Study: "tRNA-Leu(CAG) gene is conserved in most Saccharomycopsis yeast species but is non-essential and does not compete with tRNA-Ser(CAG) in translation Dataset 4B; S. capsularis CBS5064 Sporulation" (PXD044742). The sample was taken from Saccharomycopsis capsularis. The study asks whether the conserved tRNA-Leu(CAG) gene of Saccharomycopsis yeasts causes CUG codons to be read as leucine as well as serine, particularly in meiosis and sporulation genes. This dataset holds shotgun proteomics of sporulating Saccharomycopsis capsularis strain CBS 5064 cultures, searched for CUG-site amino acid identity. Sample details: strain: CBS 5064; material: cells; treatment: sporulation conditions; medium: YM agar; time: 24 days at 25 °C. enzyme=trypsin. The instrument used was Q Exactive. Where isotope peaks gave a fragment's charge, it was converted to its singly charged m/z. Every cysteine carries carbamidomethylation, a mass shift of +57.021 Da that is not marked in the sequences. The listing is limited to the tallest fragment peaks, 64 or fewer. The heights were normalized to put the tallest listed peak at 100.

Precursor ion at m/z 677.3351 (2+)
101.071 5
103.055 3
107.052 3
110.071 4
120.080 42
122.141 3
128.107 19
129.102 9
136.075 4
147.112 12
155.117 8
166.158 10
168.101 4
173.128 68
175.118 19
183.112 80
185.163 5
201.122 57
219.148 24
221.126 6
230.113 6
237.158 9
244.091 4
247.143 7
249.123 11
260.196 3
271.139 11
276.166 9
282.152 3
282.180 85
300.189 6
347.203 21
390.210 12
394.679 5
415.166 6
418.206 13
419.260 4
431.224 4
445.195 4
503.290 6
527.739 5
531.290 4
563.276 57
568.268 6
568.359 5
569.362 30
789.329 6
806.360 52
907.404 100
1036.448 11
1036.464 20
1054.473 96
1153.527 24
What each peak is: 175.118 y1 +R | 276.166 y2 +T | 347.203 y3 +A | 563.276 y5 +SE | 806.360 y7 +QD | 907.404 y8 +T | 1054.473 y9 +F | 527.739 y9++ | 1153.527 y10 +V | 201.122 b2 +VT | 300.189 b3 +V | 789.329 y7-NH3 | 394.679 y7-H2O++ | 445.195 y8-H2O++ | 1036.464 y9-H2O | 568.268 y10-H2O++ | 183.112 b2-H2O | 282.180 b3-H2O | 173.128 a2 | 219.148 int VF-CO | 221.126 int FT-CO | 230.113 int TQ | 244.091 int QD | 247.143 int VF | 249.123 int FT | 101.071 Imm-Q | 120.080 Imm-F
Match: VTVFTQDSEATR (secure, 99%)
Mods: none
Monoisotopic mass: 1352.6572 Da
Precursor error: -1.2 ppm
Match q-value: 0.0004
Neutral mass: 1352.656 Da